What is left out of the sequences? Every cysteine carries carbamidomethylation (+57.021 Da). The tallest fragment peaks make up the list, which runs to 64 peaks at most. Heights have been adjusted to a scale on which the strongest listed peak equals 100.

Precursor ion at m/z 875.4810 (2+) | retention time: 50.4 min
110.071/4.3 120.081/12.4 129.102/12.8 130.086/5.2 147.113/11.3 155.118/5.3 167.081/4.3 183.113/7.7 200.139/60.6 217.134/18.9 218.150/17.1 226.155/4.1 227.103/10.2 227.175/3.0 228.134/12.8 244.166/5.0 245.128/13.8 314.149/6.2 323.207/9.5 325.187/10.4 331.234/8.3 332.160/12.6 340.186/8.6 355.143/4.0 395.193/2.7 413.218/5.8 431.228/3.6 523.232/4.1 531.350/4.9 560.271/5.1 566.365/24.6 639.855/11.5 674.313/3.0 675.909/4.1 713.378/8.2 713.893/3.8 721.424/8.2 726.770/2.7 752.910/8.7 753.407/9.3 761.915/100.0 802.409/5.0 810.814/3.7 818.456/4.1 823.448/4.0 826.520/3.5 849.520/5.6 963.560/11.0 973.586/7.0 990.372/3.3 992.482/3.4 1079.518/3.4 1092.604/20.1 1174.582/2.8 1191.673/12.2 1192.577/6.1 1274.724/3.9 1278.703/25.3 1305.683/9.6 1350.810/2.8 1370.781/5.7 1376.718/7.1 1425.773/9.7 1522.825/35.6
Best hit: NLPFSVENKW(+3.99)SLLAK (90%)
Monoisotopic mass: 1748.9461 Da
Share of listed intensity explained: 72%
Bonds covered: 13 of 14
Protein: Cytochrome c oxidase subunit 7C, mitochondrial (COX7C, P15954)
Order not fixed by the main ion series: S11-L12
Ions assigned: 147.113 [y1]; 218.150 [y2]; 331.234 [y3]; 531.350 [y5]; 721.424 [y6]; 849.520 [y7]; 963.560 [y8]; 1092.604 [y9]; 1191.673 [y10]; 1278.703 [y11]; 639.855 [y11++]; 1425.773 [y12]; 1522.825 [y13]; 761.915 [y13++]; 818.456 [y14++]; 228.134 [b2]; 325.187 [b3]; 129.102 [y1-H2O]; 130.086 [y1-NH3]; 752.910 [y13-H2O++]; 753.407 [y13-NH3++]; 200.139 [a2]; 217.134 [PF-CO internal]; 227.175 [LL internal]; 245.128 [PF internal]; 314.149 [PFS-H2O internal]; 332.160 [PFS internal]; 431.228 [PFSV internal]; 560.271 [PFSVE internal]; 674.313 [PFSVEN internal]; 120.081 [F immonium]

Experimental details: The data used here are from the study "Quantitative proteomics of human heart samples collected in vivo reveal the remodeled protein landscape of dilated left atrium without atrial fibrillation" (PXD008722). The sample was taken from Homo sapiens. Conditions of this sample: material: right atrium biopsy; clinical group: mitral valve regurgitation; fraction: 6. Enzymatic digestion was performed using trypsin. Spectra were recorded on Q Exactive using HCD fragmentation.